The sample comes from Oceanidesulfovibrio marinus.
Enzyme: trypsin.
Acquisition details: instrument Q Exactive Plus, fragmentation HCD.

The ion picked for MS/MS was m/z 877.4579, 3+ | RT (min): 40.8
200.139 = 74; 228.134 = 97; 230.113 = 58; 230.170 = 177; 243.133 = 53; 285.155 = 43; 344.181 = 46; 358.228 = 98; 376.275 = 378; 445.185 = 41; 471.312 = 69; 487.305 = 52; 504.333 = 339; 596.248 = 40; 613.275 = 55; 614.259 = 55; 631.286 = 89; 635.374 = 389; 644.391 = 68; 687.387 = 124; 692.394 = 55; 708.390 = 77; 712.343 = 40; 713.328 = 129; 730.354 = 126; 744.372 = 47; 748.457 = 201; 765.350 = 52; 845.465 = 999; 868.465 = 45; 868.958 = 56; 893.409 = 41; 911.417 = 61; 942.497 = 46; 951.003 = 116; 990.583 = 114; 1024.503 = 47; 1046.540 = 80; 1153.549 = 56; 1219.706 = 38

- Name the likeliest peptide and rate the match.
  NLGC(cam)SVVPSGPGNTATQIEIMQK(tmt)
Probability correct: 99%

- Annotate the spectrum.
  * 200.14 = a2+
* 228.13 = b2+
* 230.11 = int(TQ)
* 230.17 = cleaved tag
* 243.13 = int(IE)
* 285.16 = b3+
* 376.28 = y1+
* 445.19 = b4+
* 487.31 = y2-NH3+
* 504.33 = y2+
* 613.28 = b6-H2O+
* 614.26 = b6-NH3+
* 631.29 = b6+
* 635.37 = y3+
* 687.39 = y10-H2O++
* 712.34 = b7-H2O+
* 713.33 = b7-NH3+
* 730.35 = b7+
* 748.46 = y4+
* 942.50 = y16-NH3++
* 951.00 = y16++
* 990.58 = y6+